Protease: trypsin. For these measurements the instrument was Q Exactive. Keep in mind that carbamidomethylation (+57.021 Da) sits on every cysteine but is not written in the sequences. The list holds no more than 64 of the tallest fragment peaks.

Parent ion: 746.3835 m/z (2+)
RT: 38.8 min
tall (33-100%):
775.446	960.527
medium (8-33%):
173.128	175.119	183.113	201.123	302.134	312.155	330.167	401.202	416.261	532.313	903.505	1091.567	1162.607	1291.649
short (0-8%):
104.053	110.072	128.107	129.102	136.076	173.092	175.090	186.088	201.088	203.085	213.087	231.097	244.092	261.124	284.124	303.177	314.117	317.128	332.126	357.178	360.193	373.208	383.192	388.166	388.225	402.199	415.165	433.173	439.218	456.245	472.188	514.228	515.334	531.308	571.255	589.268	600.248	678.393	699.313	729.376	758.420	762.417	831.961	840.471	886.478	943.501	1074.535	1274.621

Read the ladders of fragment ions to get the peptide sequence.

The 2+ precursor ion, m/z 746.3835, has neutral mass 1490.752 Da.

y series, read from the C-terminus, beginning at water plus a proton (19.018):
y1 175.119: +156.101 = R
y2 303.177: +128.058 = Q
y3 416.261: +113.084 = L/I
y4 515.334: +99.073 = V
y5 678.393: +163.059 = Y
y6 775.446: +97.053 = P
y7 903.505: +128.059 = Q
y8 960.527: +57.022 = G
y9 1091.567: +131.040 = M
y10 1162.607: +71.040 = A
y11 1291.649: +129.042 = E
Last y ion to MH+: 200.11 = a gap consistent with L/I + S, or T + V

b series, read from the N-terminus, starting from a proton (1.007):
b2 201.123: +200.116 = a gap consistent with L/I + S, or T + V
b3 330.167: +129.044 = E
b4 401.202: +71.035 = A
b6 589.268: +188.066 = a gap consistent with G + M, or S + T

Sequence with mass gaps: (200.116 Da)EAMGQPYVLQR. L is written for L/I.

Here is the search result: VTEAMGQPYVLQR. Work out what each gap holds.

- VT: calculated 200.116, observed 200.116
Peptide mass: 1490.755 Da (calculated).

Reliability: confident
Peak assignments: imm. M = 104.053 | imm. Y = 136.076 | int. EA-CO = 173.092 | a2 = 173.128 | int. AM-CO = 175.090 | y1 = 175.119 | b2-H2O = 183.113 | int. GQ = 186.088 | int. EA = 201.088 | b2 = 201.123 | int. AM = 203.085 | int. TE-H2O = 213.087 | int. TE = 231.097 | int. PY = 261.124 | int. TEA-H2O = 284.124 | int. TEA = 302.134 | y2 = 303.177 | b3-H2O = 312.155 | int. EAM-H2O = 314.117 | int. MGQ = 317.128 | b3 = 330.167 | int. EAM = 332.126 | int. PYV = 360.193 | a4 = 373.208 | b4-H2O = 383.192 | int. AMGQ = 388.166 | y6++ = 388.225 | b4 = 401.202 | y3 = 416.261 | int. TEAM = 433.173 | b5-H2O = 514.228 | y4 = 515.334 | b6-H2O = 571.255 | b6 = 589.268 | y5 = 678.393 | b7-H2O = 699.313 | y6-NH3 = 758.420 | y6 = 775.446 | y7-NH3 = 886.478 | y7 = 903.505 | y8-NH3 = 943.501 | y8 = 960.527 | y9-NH3 = 1074.535 | y9 = 1091.567 | y10 = 1162.607 | y11-NH3 = 1274.621 | y11 = 1291.649